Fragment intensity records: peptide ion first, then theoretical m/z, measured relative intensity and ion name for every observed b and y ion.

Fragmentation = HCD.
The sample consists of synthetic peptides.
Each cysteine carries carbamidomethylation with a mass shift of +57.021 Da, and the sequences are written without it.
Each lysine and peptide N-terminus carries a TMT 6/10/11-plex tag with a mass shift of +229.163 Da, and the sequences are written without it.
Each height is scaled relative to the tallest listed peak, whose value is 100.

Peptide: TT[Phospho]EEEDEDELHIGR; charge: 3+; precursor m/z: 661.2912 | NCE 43
175.119  100 <y1>
232.140  88 <y2>
241.645  50 <y4^2>
298.187  7 <y5^2>
331.218  35 <b1>
345.224  95 <y3>
482.283  92 <y4>
512.232  10 <b2>
595.367  41 <y5>
641.274  9 <b3>
724.410  21 <y6>
770.317  11 <b4>
839.437  18 <y7>
968.480  10 <y8>
1014.387  7 <b6>
1083.506  7 <y9>

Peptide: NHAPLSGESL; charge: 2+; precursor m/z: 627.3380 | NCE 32
110.071  2 <imm(H)>
132.102  7 <y1>
219.134  27 <y2>
344.213  6 <b1>
381.727  31 <b5^2>
425.243  10 <b6^2>
453.753  19 <b7^2>
481.272  32 <b2>
492.230  6 <y5>
518.275  54 <b8^2>
552.309  100 <b3>
561.791  35 <b9^2>
605.314  2 <y6>
649.362  4 <b4>
702.367  16 <y7>
762.446  19 <b5>
773.404  2 <y8>
849.478  7 <b6>
906.500  7 <b7>
1035.542  10 <b8>

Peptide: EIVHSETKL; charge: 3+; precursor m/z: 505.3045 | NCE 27
354.716  100 <b4^2>
359.213  4 <b1>
398.232  53 <b5^2>
403.745  3 <y5^2>
462.753  46 <b6^2>
472.274  41 <y6^2>
489.360  24 <y2>
513.277  24 <b7^2>
571.365  96 <b3>
590.407  57 <y3>
708.424  18 <b4>
719.450  35 <y4>
806.482  72 <y5>

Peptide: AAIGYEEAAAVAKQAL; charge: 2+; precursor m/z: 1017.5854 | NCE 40
301.207  74 <b1>
372.244  100 <b2>
485.328  36 <b3>
542.350  37 <b4>
688.456  11 <y4>
705.413  17 <b5>
759.493  20 <y5>
834.456  18 <b6>
852.490  3 <b13^2>
858.561  6 <y6>
929.598  6 <y7>
963.498  22 <b7>
1000.635  6 <y8>
1034.536  18 <b8>
1071.672  4 <y9>
1105.573  17 <b9>
1176.610  14 <b10>
1275.678  6 <b11>

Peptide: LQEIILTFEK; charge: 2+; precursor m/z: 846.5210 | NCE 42
343.254  76 <b1>
376.276  60 <y1>
471.313  49 <b2>
505.318  20 <y2>
600.355  100 <b3>
652.387  20 <y3>
713.440  59 <b4>
753.434  24 <y4>
826.524  35 <b5>
866.518  19 <y5>
939.608  14 <b6>
979.603  11 <y6>
1040.655  5 <b7>
1092.687  4 <y7>
1221.729  2 <y8>
1349.788  2 <y9>

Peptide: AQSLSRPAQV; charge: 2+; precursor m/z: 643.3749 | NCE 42
118.086  5 <y1>
246.145  30 <y2>
301.207  93 <b1>
317.182  8 <y3>
329.188  3 <y6^2>
414.235  57 <y4>
429.266  67 <b2>
436.761  66 <b6^2>
485.288  5 <b7^2>
516.298  100 <b3>
520.806  18 <b8^2>
570.336  10 <y5>
584.835  26 <b9^2>
657.368  21 <y6>
716.414  56 <b5>
770.452  13 <y7>
857.484  36 <y8>
872.515  5 <b6>
985.543  38 <y9>

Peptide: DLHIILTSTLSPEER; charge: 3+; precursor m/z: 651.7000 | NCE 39
175.119  19 <y1>
298.174  94 <b3^2>
304.162  12 <y2>
345.197  11 <b1>
354.716  66 <b4^2>
411.258  27 <b5^2>
458.281  34 <b2>
467.800  11 <b6^2>
530.257  15 <y4>
561.840  3 <b8^2>
595.340  100 <b3>
617.289  23 <y5>
708.424  29 <b4>
730.373  13 <y6>
821.508  6 <b5>
831.421  16 <y7>
918.453  25 <y8>
1019.500  33 <y9>
1132.584  22 <y10>
1245.668  9 <y11>

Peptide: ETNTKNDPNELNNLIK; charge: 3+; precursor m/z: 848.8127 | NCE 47
359.213  54 <b1>
376.276  100 <y1>
460.260  23 <b2>
489.360  42 <y2>
516.808  6 <b5^2>
573.830  15 <b6^2>
574.303  28 <b3>
602.444  15 <y3>
631.343  80 <b7^2>
675.351  14 <b4>
716.487  6 <y4>
736.891  8 <b9^2>
801.412  7 <b10^2>
830.530  6 <y5>
1261.679  3 <b7>

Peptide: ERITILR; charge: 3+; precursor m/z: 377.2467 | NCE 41
175.119  100 <y1>
258.161  31 <b2^2>
288.203  35 <y2>
314.703  3 <b3^2>
359.213  28 <b1>
365.226  18 <b4^2>
386.264  9 <y6^2>
401.287  27 <y3>
421.768  3 <b5^2>
502.335  43 <y4>
515.314  4 <b2>
615.419  15 <y5>
729.446  3 <b4>

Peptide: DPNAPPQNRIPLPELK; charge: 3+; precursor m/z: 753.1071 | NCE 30
345.197  100 <b1>
610.323  25 <b9^2>
627.330  25 <b4>
815.996  50 <y12^2>
957.062  100 <y15^2>

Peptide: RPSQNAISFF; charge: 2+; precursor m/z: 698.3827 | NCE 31
166.086  3 <y1>
313.155  4 <y2>
386.271  2 <b1>
406.732  3 <b5^2>
442.251  11 <b6^2>
498.793  10 <b7^2>
542.309  16 <b8^2>
615.843  5 <b9^2>
698.415  100 <b4>
812.458  1 <b5>
883.495  5 <b6>
996.579  5 <b7>
1083.611  5 <b8>

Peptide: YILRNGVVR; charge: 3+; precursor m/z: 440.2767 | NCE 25
175.119  72 <y1>
274.187  10 <y2>
373.256  3 <y3>
388.255  34 <b4^2>
393.234  14 <b1>
407.256  5 <y7^2>
430.277  28 <y4>
445.276  9 <b5^2>
463.798  9 <y8^2>
473.787  12 <b6^2>
506.318  48 <b2>
523.321  68 <b7^2>
544.320  49 <y5>
572.856  100 <b8^2>
619.402  19 <b3>

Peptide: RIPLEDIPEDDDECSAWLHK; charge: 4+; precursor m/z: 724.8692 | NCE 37
193.639  1 <b1^2>
257.171  35 <y2^2>
313.713  9 <y3^2>
355.250  1 <b4^2>
376.276  53 <y1>
386.271  5 <b1>
406.753  6 <y4^2>
419.771  6 <b5^2>
442.271  2 <y5^2>
477.285  100 <b6^2>
485.787  2 <y6^2>
499.355  3 <b2>
513.335  77 <y2>
533.827  33 <b7^2>
565.803  3 <y7^2>
582.353  3 <b8^2>
610.944  3 <y13^3>
626.419  35 <y3>
630.324  2 <y8^2>
646.874  14 <b9^2>
687.837  2 <y9^2>
704.388  18 <b10^2>
745.351  3 <y10^2>
761.901  17 <b11^2>
802.864  4 <y11^2>
812.498  17 <y4>
819.415  43 <b12^2>
838.535  3 <b5>
867.386  3 <y12^2>
883.535  6 <y5>
883.936  21 <b13^2>
915.912  11 <y13^2>
953.562  30 <b6>
963.951  7 <b14^2>
970.567  6 <y6>
1007.467  11 <b15^2>
1042.986  12 <b16^2>
1066.646  12 <b7>
1130.598  3 <y7>
1136.026  2 <b17^2>
1292.741  2 <b9>

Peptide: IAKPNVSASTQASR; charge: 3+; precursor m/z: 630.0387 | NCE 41
175.119  31 <y1>
262.151  3 <y2>
333.188  3 <y3>
343.254  36 <b1>
386.278  43 <b3^2>
414.291  26 <b2>
461.247  6 <y4>
491.826  49 <b5^2>
541.360  25 <b6^2>
562.294  6 <y5>
584.876  30 <b7^2>
620.395  22 <b8^2>
649.326  11 <y6>
663.911  22 <b9^2>
714.435  10 <b10^2>
720.363  14 <y7>
737.912  19 <y12^2>
771.549  4 <b3>
773.431  38 <y13^2>
778.464  10 <b11^2>
807.396  35 <y8>
813.983  5 <b12^2>
857.499  10 <b13^2>
906.464  13 <y9>
1020.507  8 <y10>
1117.560  100 <y11>